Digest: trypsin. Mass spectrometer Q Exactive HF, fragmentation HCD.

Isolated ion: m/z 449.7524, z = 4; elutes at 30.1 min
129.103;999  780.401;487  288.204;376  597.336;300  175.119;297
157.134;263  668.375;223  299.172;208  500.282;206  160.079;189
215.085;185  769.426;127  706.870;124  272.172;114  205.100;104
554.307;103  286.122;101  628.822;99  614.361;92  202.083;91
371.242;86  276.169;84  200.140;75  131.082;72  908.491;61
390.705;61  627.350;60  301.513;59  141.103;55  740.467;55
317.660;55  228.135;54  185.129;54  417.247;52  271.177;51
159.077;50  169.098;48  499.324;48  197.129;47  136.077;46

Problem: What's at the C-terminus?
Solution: Arginine [R].

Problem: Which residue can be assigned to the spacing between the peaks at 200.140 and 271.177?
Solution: The spacing comes out at 71.037. That corresponds to alanine (A), residue mass 71.037.

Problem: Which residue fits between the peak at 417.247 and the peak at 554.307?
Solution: The separation is 137.060, consistent with histidine (H) at residue mass 137.059.

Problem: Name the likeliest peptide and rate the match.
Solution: AKAIGVSNFKPEHLER
Match confidence: high
Also possible: none

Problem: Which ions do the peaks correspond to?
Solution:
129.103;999 [?]  780.401;487 [y6]  288.204;376 [?]  597.336;300 [?]  175.119;297 [y1]
157.134;263 [?]  668.375;223 [?]  299.172;208 [?]  500.282;206 [b10-NH3++]  160.079;189 [?]
215.085;185 [?]  769.426;127 [?]  706.870;124 [y12++]  272.172;114 [?]  205.100;104 [?]
554.307;103 [y4]  286.122;101 [?]  628.822;99 [y10++]  614.361;92 [?]  202.083;91 [?]
371.242;86 [?]  276.169;84 [?]  200.140;75 [b2]  131.082;72 [?]  908.491;61 [y7]
390.705;61 [y6++]  627.350;60 [?]  301.513;59 [?]  141.103;55 [?]  740.467;55 [?]
317.660;55 [?]  228.135;54 [?]  185.129;54 [?]  417.247;52 [y3]  271.177;51 [b3]
159.077;50 [?]  169.098;48 [?]  499.324;48 [?]  197.129;47 [?]  136.077;46 [?]